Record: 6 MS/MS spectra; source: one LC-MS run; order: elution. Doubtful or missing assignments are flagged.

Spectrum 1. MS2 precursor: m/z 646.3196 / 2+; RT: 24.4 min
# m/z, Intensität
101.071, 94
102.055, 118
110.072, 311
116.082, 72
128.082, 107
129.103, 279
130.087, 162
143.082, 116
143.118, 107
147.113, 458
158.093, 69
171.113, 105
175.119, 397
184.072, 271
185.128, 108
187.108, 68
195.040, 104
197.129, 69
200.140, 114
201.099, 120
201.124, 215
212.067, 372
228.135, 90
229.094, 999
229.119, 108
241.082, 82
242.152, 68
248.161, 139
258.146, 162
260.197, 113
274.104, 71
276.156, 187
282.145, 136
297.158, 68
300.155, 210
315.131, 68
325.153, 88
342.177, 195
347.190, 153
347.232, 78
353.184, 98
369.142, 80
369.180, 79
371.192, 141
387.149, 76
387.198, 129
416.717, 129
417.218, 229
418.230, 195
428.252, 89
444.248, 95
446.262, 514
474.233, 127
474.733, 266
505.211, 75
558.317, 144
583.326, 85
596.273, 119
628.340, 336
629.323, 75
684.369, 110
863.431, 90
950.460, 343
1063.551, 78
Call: no reliable match
Observed mass: 1290.625 Da

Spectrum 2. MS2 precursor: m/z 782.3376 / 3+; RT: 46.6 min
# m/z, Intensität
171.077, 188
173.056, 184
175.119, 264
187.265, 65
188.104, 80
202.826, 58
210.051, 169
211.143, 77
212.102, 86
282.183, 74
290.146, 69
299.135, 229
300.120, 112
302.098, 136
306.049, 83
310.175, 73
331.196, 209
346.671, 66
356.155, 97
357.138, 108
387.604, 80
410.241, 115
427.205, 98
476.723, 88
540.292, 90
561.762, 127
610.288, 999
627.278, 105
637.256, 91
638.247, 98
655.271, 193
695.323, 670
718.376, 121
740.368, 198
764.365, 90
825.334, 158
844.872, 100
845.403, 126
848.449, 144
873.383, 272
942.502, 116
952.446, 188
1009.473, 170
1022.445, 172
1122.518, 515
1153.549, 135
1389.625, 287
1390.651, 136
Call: DGEP[Oxidation]GQGP[Oxidation]GEP[Oxidation]GPP[Oxidation]GPDAELHDR
Est. probability: 70%
Next best: something unlisted [30%]
Observed mass: 2343.991 Da
Labelled peaks: y1 +R 175.119, y2 +D 290.146, y3 +H 427.205, y4 +L 540.292, y6 +AE 740.368, y8 +PD 952.446, y8²⁺ 476.723, y9 +G 1009.473, y10 +P[Oxidation] 1122.518, y10²⁺ 561.762, y11²⁺ +P 610.288, y13 +P[Oxidation]G 1389.625, y13²⁺ 695.323, y16²⁺ +P[Oxidation]GE 844.872, y17²⁺ +G 873.383, y20²⁺ +P[Oxidation]GQ 1022.445, b2 +DG 173.056, b3 +E 302.098, internal P[Oxidation]G 171.077, internal P[Oxidation]GQ 299.135, internal GEP[Oxidation] 300.120, internal P[Oxidation]GQG 356.155, internal GEP[Oxidation]G 357.138

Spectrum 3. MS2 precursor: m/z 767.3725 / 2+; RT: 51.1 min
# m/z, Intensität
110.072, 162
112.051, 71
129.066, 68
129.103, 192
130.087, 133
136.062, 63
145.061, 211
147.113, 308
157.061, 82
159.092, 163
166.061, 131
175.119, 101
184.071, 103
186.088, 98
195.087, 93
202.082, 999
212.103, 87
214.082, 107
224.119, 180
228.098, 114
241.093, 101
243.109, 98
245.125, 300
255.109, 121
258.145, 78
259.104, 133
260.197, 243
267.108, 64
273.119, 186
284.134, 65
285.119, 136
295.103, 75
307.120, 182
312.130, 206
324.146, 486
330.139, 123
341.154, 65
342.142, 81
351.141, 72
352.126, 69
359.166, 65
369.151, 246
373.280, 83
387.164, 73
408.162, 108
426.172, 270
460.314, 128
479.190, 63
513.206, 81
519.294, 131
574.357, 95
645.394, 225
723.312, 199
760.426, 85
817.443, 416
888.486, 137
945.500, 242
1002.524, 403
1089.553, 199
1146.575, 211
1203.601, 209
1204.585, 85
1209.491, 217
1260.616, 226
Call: SGGAGGGSGGAGDANSLLK selected as M+1
Est. probability: 99%
Observed mass: 1532.730 Da (M+1 peak)
Labelled peaks: y1 +K 147.113, y2 +L 260.197, y3 +L 373.280, y4 +S 460.314, y5 +N 574.357, y6 +A 645.394, y7 +D 760.426, y8 +G 817.443, y9 +A 888.486, y10 +G 945.500, y11 +G 1002.524, y12 +S 1089.553, y13 +G 1146.575, y14 +G 1203.601, y15 +G 1260.616, b2 +SG 145.061, b3 +G 202.082, b4 +A 273.119, b5 +G 330.139, b6 +G 387.164, y1-H2O 129.103, y1-NH3 130.087, b3-H2O 184.071, b4-H2O 255.109, b5-H2O 312.130, b6-H2O 369.151, b7-H2O 426.172, b8-H2O 513.206, a4 245.125, a6 359.166, internal GA 129.066, internal AN 186.088, internal GGAG 243.109, internal GGGS 259.104

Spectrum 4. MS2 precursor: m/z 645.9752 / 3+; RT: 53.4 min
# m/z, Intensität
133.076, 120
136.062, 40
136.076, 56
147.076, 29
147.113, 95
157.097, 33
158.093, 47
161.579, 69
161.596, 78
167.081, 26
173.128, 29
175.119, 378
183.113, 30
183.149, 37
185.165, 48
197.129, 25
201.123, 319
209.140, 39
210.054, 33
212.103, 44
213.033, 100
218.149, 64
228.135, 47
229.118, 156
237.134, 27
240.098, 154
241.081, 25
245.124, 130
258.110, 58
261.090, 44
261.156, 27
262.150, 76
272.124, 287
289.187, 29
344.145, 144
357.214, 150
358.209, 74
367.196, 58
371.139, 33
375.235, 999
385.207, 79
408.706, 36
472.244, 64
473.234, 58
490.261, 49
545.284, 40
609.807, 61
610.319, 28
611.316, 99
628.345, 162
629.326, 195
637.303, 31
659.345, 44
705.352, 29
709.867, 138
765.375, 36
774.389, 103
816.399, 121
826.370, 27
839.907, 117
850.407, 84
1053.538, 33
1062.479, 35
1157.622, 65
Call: EQMETVEIRN[Deamidated]GSNASAAK
Est. probability: 95%
Precursor mass error: +1.8 ppm
Observed mass: 1934.904 Da
Labelled peaks: y1 +K 147.113, y2 +A 218.149, y3 +A 289.187, y8 705.352, y11²⁺ +IRN[Deamidated] 545.284, y12²⁺ +E 609.807, y13²⁺ +V 659.345, y14²⁺ +T 709.867, y15²⁺ +E 774.389, y16²⁺ +M 839.907, b2 +EQ 258.110, y2-NH3 201.123, y4-H2O 358.209, y15-H2O²⁺ 765.375, b2-H2O 240.098, b2-NH3 241.081, b3-H2O 371.139

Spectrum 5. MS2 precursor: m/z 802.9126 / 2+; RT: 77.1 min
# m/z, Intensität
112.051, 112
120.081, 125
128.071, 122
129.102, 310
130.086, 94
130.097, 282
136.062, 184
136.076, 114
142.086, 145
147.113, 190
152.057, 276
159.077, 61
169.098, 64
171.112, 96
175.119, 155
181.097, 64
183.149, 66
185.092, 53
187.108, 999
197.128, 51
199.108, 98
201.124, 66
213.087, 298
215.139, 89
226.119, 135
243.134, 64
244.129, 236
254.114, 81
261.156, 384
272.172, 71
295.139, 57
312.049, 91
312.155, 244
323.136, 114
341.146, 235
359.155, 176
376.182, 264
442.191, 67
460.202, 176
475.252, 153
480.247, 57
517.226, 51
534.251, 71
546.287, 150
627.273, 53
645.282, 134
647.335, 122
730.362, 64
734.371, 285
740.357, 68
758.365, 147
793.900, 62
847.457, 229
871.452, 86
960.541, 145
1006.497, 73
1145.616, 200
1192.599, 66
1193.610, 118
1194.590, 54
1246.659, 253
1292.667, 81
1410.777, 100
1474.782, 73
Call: DGK[Carboxymethyl]TGQLLSTAVDNK
Est. probability: 70%
Next best: something unlisted [30%]
Observed mass: 1603.811 Da
Labelled peaks: y1 +K 147.113, y2 +N 261.156, y3 +D 376.182, y4 +V 475.252, y5 +A 546.287, y6 +T 647.335, y7 +S 734.371, y8 +L 847.457, y9 +L 960.541, y11 +GQ 1145.616, y12 +T 1246.659, b3 +DGK[Carboxymethyl] 359.155, b4 +T 460.202, b5 +G 517.226, b6 +Q 645.282, b7 +L 758.365, b8 +L 871.452, y1-H2O 129.102, y1-NH3 130.086, y2-NH3 244.129, b3-H2O 341.146, b4-H2O 442.191, b6-H2O 627.273, b7-H2O 740.357, precursor-H2O²⁺ 793.900, internal TG 159.077, internal AV 171.112, internal LS 201.124

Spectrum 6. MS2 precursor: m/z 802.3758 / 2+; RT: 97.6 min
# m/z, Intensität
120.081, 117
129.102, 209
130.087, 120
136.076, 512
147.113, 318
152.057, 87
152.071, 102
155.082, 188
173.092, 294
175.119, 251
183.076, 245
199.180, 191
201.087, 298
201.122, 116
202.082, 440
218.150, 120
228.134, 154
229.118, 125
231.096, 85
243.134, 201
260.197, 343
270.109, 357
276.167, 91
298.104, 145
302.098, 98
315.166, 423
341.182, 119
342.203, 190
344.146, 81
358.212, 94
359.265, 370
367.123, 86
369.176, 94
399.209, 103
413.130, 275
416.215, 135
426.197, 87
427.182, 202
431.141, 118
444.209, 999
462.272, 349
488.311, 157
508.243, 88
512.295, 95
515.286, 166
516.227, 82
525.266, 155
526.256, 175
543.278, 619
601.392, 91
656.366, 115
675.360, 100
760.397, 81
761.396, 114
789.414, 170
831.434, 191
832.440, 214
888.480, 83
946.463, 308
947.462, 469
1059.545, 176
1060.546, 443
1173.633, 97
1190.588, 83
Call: no reliable match
Observed mass: 1602.737 Da

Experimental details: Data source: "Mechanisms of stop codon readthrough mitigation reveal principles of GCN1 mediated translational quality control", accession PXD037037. The study's record names Caenorhabditis elegans and Homo sapiens. The proteins had been digested by trypsin. Note that the data were acquired on Q Exactive HF with HCD fragmentation.